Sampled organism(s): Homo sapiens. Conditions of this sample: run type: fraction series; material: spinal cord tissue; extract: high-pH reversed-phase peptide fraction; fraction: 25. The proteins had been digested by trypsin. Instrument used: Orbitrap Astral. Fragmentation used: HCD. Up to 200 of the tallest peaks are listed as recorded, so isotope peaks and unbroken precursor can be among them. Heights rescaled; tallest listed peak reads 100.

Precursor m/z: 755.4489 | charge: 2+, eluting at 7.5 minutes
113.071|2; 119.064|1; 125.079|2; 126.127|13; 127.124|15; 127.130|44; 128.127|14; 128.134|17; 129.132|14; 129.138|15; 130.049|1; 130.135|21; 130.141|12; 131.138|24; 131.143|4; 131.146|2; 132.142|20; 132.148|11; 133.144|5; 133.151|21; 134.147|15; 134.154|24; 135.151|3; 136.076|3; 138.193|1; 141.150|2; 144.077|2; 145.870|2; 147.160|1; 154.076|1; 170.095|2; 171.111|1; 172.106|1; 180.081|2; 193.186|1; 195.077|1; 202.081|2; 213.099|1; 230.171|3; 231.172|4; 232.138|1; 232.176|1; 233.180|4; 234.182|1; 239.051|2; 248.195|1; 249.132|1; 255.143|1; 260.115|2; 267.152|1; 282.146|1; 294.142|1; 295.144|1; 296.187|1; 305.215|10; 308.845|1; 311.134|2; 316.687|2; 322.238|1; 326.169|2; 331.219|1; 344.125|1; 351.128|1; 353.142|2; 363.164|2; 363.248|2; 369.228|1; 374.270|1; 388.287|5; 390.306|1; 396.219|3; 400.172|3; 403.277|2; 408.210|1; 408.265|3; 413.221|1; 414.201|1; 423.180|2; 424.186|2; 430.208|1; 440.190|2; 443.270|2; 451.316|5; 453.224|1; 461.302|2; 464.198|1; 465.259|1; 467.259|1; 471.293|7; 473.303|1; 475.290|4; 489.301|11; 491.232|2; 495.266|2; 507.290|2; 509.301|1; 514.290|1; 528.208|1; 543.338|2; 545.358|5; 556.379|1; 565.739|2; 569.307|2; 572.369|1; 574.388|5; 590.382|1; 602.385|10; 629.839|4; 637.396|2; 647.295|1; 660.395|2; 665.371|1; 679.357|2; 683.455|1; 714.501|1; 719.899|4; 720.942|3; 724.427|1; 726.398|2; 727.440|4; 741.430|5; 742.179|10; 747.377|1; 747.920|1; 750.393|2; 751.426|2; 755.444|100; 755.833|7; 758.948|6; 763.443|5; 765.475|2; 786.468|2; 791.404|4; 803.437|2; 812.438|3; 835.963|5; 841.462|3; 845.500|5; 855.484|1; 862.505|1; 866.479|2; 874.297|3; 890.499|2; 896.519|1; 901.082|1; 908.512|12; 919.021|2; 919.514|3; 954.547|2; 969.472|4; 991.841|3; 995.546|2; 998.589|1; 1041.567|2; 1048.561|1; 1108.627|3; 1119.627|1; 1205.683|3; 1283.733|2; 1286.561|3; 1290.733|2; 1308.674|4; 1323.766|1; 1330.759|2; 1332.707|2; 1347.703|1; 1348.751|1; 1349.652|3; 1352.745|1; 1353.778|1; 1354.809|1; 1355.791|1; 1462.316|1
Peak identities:
451.32: y_1 +K[TMTpro]
637.40: y_2 +W
724.43: y_3 +S
908.51: y_5 +PS
1108.63: y_7 +SL
489.30: b_2 +[TMTpro]-PS
602.39: b_3 +L
786.47: b_5 +PS
890.50: y_5-H2O
471.29: b_2-H2O
855.48: b_6-H2O
1041.57: b_7-H2O
374.27: a_1
461.30: a_2
574.39: a_3
755.44: parent++
305.22: tag ion
126.13: reporter ion
127.12: reporter ion
127.13: reporter ion
128.13: reporter ion
128.13: reporter ion
129.13: reporter ion
129.14: reporter ion
130.14: reporter ion
130.14: reporter ion
131.14: reporter ion
131.14: reporter ion
131.15: reporter ion
132.14: reporter ion
132.15: reporter ion
133.14: reporter ion
133.15: reporter ion
134.15: reporter ion
134.15: reporter ion
135.15: reporter ion
Hits:
1. [TMTpro]-PSLPSSWK[TMTpro] - almost certain, 98%
Modifications: a TMTpro tag on the N-terminus and a TMTpro tag on K8
Calculated mass: 1508.8848 Da
Error: -1.0 ppm
Intensity explained: 63%
Protein match: GDH/6PGL endoplasmic bifunctional protein (H6PD, O95479)
Residues: 421-428
Protein's organism: Homo sapiens
Observed mass: 1508.883 Da
Residues whose order the peaks leave open: P4-S5